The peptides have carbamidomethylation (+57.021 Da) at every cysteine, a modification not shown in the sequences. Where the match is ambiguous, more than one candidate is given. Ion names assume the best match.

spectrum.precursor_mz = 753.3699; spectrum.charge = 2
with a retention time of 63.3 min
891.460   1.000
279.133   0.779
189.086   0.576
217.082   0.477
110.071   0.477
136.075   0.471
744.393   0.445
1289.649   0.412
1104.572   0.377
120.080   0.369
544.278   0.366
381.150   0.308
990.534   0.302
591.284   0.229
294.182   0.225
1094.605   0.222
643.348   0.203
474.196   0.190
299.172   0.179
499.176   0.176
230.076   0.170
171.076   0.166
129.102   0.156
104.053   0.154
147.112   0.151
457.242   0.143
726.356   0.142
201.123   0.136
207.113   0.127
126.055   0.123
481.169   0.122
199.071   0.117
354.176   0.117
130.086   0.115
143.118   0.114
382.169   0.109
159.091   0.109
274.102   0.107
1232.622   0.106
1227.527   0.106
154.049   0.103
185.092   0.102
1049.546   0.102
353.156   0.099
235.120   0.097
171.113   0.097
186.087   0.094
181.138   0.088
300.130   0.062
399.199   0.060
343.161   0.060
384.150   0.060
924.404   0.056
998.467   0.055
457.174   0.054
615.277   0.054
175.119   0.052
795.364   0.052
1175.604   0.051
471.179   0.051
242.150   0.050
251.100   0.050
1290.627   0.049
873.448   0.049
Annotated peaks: 147.112 -> y1 | 294.182 -> y2 | 457.242 -> y3 | 544.278 -> y4 | 643.348 -> y5 | 744.393 -> y6 | 891.460 -> y7 | 990.534 -> y8 | 1104.572 -> y9 | 1175.604 -> y10 | 1232.622 -> y11 | 1289.649 -> y12 | 217.082 -> b2 | 274.102 -> b3 | 615.277 -> b7 | 129.102 -> y1-H2O | 130.086 -> y1-NH3 | 873.448 -> y7-H2O | 199.071 -> b2-H2O | 384.150 -> b5-H2O | 499.176 -> b6-NH3 | 189.086 -> a2 | 186.087 -> AN internal | 201.123 -> TV internal | 251.100 -> SY internal | 300.130 -> GGAN internal | 120.080 -> imm F | 136.075 -> imm Y
Candidate: SEGGANVFTVSYFK
Confidence: very high, 99%
Modifications: none
Chemical formula: C69H100N16O22
Theoretical neutral mass: 1504.7198 Da
Mass error: +3.6 ppm
Taxon: Homo sapiens

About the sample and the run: Sample species: Homo sapiens. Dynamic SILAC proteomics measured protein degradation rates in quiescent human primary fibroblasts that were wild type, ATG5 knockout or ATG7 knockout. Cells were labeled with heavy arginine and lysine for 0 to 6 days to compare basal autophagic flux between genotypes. Conditions of this sample: strain: HCA2-hTert; material: primary fibroblasts; genotype: ATG7 knockout; treatment: heavy SILAC labeling (13C6 Arg, 13C6 Lys); time: 6 days of labeling; medium: SILAC MEM with 15% dialyzed FBS; setting: confluent quiescent culture. Tandem mass spectra were obtained by HCD.